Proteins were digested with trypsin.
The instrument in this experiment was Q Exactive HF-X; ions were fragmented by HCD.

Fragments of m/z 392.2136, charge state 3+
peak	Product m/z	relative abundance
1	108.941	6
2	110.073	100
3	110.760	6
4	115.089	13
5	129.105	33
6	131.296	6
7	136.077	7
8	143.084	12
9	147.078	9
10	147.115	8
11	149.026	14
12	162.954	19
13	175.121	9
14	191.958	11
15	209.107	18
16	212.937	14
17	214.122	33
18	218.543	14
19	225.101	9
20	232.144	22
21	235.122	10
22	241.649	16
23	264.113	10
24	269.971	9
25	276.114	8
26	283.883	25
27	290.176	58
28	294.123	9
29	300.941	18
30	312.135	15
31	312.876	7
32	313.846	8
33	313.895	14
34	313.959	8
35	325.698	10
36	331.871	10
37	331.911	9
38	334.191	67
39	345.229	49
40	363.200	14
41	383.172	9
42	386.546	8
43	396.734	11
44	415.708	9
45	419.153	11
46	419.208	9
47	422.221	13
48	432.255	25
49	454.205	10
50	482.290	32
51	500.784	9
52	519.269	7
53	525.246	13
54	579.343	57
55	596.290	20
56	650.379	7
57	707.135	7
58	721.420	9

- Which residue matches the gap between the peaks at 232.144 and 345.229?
  The gap is 113.085, which matches leucine or isoleucine (L/I), residue mass 113.084.

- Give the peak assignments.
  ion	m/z
H immonium	110.073
internal AA-CO	115.089
internal AA	143.084
a2	147.078
y1	175.121
internal HA	209.107
internal AAA	214.122
internal SH	225.101
y2	232.144
internal PH	235.122
y4++	241.649
y5++	290.176
b3-H2O	294.123
b3	312.135
y6++	325.698
y10+++	334.191
y3	345.229
y11+++	363.200
b4	383.172
y8++	396.734
b9++	415.708
y9++	432.255
b5	454.205
y4	482.290
y10++	500.784
b6	525.246
y5	579.343
b7	596.290
y6	650.379
y7	721.420

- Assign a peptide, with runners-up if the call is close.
  1. SSHAAAAPHLGR - firm, 99%